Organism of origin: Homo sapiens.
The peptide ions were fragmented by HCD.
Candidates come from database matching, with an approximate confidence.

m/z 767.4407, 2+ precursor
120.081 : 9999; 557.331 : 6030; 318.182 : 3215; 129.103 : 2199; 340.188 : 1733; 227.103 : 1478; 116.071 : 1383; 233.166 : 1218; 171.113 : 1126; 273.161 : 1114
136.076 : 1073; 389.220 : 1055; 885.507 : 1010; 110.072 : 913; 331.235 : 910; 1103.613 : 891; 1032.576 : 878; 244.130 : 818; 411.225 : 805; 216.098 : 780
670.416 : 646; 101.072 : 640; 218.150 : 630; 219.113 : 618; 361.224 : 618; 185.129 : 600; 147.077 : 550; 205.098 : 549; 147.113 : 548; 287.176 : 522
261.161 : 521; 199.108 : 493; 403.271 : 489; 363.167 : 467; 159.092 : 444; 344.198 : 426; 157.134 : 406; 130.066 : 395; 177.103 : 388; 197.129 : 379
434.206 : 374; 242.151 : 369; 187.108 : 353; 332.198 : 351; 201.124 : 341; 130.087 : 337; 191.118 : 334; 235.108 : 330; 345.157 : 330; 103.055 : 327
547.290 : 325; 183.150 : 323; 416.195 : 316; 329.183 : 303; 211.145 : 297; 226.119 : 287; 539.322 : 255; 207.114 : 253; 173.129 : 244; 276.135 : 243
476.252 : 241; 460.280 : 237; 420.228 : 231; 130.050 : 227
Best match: IGFIAFSQIPELAK, 0.99
Modifications: none; Chemical formula: C74H116N16O19; Mass error: +4.3 ppm; Explained intensity: 79%; Protein's organism: Homo sapiens; Measured neutral mass: 1532.867 Da; Order not fixed by the main ion series: I1-G2, S7-Q8
Assignments:
120.081  imm F
557.331  y5
318.182  b3
129.103  y1-H2O
340.188  int. IPE
227.103  int. PE
233.166  int. FI-CO
171.113  b2
389.220  int. GFIA
885.507  y8
331.235  y3
1103.613  y10
1032.576  y9
411.225  int. PELA
216.098  int. SQ
670.416  y6
101.072  imm Q
218.150  y2
219.113  int. AF
185.129  int. IA
205.098  int. GF
147.113  y1
261.161  int. FI
199.108  int. PE-CO
363.167  int. FSQ
157.134  int. IA-CO
177.103  int. GF-CO
434.206  int. AFSQ
242.151  int. QI
332.198  int. FIA
201.124  y2-NH3
130.087  y1-NH3
191.118  int. AF-CO
235.108  int. FS
345.157  int. FSQ-H2O
183.150  int. IP-CO
329.183  int. SQI
211.145  int. IP
539.322  y5-H2O
207.114  int. FS-CO
476.252  int. FSQI
460.280  y4